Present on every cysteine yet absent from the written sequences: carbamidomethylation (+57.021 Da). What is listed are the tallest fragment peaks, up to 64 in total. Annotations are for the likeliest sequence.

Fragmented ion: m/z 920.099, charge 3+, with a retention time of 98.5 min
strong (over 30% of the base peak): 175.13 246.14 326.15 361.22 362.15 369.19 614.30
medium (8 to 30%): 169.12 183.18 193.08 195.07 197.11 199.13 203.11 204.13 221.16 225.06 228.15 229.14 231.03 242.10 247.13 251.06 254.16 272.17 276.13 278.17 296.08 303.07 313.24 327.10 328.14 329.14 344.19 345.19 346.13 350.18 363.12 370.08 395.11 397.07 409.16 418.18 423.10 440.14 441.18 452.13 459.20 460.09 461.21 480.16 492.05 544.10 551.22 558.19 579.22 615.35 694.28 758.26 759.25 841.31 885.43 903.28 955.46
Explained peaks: 246.14 -> y2, 361.22 -> y3, 418.18 -> y4, 614.30 -> y6, 203.11 -> b2, 350.18 -> b3, 544.10 -> b5, 758.26 -> b7, 228.15 -> y2-H2O, 344.19 -> y3-NH3, 885.43 -> y9-H2O, 841.31 -> b8-H2O, 175.13 -> a2, 459.20 -> a4, 615.35 -> y6 M+1
Sequence: MAM(ox)HGVDTPIDYLNSHGTSTPVGDVK (favoured, 70%); or M(ox)AMHGVDTPIDYLNSHGTSTPVGDVK (outside chance, 20%)
Species: Escherichia coli

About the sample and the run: This one is from Escherichia coli. Sample conditions: material: cells. The digest was prepared with trypsin. The instrument in this experiment was Orbitrap Fusion Lumos. Fragment tolerance: 0.5 m/z.